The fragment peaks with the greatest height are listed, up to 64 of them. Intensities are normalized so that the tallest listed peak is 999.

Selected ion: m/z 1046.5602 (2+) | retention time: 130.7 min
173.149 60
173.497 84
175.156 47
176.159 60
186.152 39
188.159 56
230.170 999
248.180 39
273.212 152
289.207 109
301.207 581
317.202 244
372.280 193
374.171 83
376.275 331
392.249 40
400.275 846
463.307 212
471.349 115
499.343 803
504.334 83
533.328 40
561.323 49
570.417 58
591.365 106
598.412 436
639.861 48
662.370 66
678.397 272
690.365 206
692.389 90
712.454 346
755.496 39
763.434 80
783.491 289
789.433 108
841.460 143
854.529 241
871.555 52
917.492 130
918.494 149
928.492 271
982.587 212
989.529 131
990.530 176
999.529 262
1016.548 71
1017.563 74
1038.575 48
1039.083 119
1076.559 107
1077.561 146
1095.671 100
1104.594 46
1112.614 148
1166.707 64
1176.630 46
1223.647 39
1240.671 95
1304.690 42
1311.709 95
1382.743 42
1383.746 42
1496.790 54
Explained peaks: 376.28 = y1, 504.33 = y2, 692.39 = y4, 763.43 = y5, 989.53 = y7, 1076.56 = y8, 317.20 = b1, 561.32 = b3, 690.37 = b4, 789.43 = b5, 917.49 = b6, 999.53 = b7-NH3, 289.21 = a1, 533.33 = a3, 662.37 = a4, 230.17 = intact tag, 918.49 = b6 isotope
Hits: {"(+229.16)-SPFEVQVSPEAGMQK(+229.16)": "confident"}
Mods: a TMT 6/10/11-plex tag on the N-terminus and a TMT 6/10/11-plex tag on K15
Molecular formula: C87[13C]8H152N20[15N]2O28S
Theoretical neutral mass: 2091.1076 Da
Matched intensity: 30%
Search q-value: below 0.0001
Order not fixed by the main ion series: P2-F3, P9-E10, G12-M13

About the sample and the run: Sample source (organism): Sus scrofa domesticus. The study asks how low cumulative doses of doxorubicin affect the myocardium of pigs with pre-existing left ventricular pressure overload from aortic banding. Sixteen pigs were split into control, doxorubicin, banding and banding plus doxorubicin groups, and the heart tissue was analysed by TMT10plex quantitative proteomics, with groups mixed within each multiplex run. Myocardial proteins were digested with trypsin on 30K filters and labelled with TMT10plex. Peptides were separated on a 50 cm C18 nano-column with a 300 min gradient and analysed on an Orbitrap Fusion by DDA with HCD fragmentation. Conditions of this sample: strain: Large White; material: myocardial tissue. Peptides were produced with trypsin as the protease. Which instrument and fragmentation? Orbitrap Fusion and HCD.